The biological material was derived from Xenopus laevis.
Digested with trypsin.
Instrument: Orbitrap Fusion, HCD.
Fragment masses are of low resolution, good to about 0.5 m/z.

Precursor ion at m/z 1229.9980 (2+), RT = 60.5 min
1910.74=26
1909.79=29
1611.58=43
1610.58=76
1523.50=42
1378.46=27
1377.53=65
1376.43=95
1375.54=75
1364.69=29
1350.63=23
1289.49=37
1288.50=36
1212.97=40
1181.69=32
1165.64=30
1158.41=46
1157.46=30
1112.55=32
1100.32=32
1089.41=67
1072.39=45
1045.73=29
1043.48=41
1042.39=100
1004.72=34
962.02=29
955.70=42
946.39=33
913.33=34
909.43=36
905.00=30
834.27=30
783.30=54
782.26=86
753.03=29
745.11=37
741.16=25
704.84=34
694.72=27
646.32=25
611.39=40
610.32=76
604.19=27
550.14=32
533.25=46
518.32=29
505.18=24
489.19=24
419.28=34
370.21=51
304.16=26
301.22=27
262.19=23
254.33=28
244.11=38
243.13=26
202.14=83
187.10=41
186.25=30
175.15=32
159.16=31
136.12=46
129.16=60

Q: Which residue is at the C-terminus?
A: R, arginine.

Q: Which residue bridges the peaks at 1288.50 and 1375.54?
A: The spacing of 87.04 matches serine (S), whose residue mass is 87.03.

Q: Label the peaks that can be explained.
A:
175.15 → y1
262.19 → y2
610.32 → y5
782.26 → y7
913.33 → y8
1042.39 → y9
1157.46 → y10
1288.50 → y11
1375.54 → y12
187.10 → b2
301.22 → b3
505.18 → y4-18
753.03 → y13-18^2+
370.21 → b4-18
533.25 → b5-18
159.16 → a2
909.43 → a9
136.12 → imm(Y)
611.39 → y5 iso1
783.30 → y7 iso1
1043.48 → y9 iso1

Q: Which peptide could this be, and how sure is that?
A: SVNSYGNQSFSMDEMGDSNFSR
Estimated probability: 99%